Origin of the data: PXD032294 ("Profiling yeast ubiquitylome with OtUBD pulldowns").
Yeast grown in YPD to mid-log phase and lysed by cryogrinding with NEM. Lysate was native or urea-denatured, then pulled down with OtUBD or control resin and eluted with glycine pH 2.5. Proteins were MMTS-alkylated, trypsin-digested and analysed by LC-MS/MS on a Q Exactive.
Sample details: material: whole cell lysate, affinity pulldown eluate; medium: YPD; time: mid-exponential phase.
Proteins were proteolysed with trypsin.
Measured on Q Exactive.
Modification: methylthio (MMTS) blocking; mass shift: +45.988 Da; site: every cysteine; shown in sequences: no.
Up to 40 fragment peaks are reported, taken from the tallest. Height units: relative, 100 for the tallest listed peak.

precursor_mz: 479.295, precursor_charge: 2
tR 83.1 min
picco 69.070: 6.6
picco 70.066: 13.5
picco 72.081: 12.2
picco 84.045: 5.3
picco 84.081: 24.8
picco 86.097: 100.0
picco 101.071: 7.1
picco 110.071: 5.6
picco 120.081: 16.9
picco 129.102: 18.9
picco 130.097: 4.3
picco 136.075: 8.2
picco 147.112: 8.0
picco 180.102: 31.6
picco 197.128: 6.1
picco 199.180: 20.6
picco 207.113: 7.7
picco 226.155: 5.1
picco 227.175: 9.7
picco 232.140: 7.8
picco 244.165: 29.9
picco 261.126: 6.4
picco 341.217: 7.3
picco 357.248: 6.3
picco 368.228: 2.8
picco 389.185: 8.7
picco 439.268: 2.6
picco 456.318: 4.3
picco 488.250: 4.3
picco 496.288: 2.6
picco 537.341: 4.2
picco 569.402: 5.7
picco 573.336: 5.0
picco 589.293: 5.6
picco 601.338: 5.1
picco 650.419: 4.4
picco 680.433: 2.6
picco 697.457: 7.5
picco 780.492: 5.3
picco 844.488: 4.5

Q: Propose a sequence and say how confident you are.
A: IM[+15.9949]QIVLPK
Conf.: confident

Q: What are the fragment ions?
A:
70.066: immonium P
72.081: immonium V
84.045: immonium Q-NH3
84.081: immonium K-NH3
86.097: immonium L/I
101.071: immonium Q
129.102: y1-H2O
147.112: y1
197.128: b2-CH4SO
226.155: y2-H2O
244.165: y2
261.126: b2
341.217: int. QIV
357.248: y3
389.185: b3
456.318: y4
488.250: int. M[+15.9949]QIV
537.341: b5-CH4SO
569.402: y5
601.338: b5
650.419: b6-CH4SO
680.433: y6-NH3
697.457: y6
780.492: y7-CH4SO
844.488: y7

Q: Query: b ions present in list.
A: b2, b3 and b5.

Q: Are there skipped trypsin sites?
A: Count: 0.

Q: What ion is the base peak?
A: Ion immonium L/I is the peak at m/z 86.097: the immonium ion of leucine or isoleucine.

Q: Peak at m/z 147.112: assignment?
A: The ion at m/z 147.112 is y1, corresponding to the last residue (K), charge 1+.